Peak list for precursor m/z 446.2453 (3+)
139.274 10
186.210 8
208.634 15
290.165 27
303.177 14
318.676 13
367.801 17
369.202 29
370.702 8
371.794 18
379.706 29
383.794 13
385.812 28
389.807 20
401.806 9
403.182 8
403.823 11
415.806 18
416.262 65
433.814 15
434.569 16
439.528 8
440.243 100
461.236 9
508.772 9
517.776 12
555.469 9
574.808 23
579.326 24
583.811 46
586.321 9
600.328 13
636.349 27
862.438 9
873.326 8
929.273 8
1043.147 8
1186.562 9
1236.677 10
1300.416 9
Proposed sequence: AVKTAETGYIQR
Reliability: very high, 99%
PTMs: none
Formula: C58H97N17O19
Bonds covered: 6 of 11
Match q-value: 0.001
From protein: DNA-directed RNA polymerase II subunit RPB1 (POLR2A, P24928)
Protein positions: 851-862
Protein's organism: Homo sapiens
Measured neutral mass: 1335.714 Da
Order not shown by the fragments: A1-V2, K3-E6, Q11-R12
Fragment ions: 303.177 (y2+) | 416.262 (y3+) | 208.634 (y3++) | 579.326 (y4+) | 290.165 (y4++) | 636.349 (y5+) | 318.676 (y5++) | 369.202 (y6++) | 583.811 (y10++) | 600.328 (b6+) | 379.706 (b8++) | 461.236 (b9++) | 517.776 (b10++) | 574.808 (y10-H2O++) | 370.702 (b8-H2O++) | 508.772 (b10-H2O++) | 440.243 (precursor-H2O+++) | 403.182 (internal TAET)

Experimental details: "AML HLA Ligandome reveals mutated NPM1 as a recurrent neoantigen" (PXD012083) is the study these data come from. Sample: Homo sapiens. Experimental condition: material: peripheral blood mononuclear cells; clinical group: acute myeloid leukemia; extract: HLA-bound peptides (immunoprecipitation). These are peptides measured without any protease digest. The peptide ions were fragmented by CID.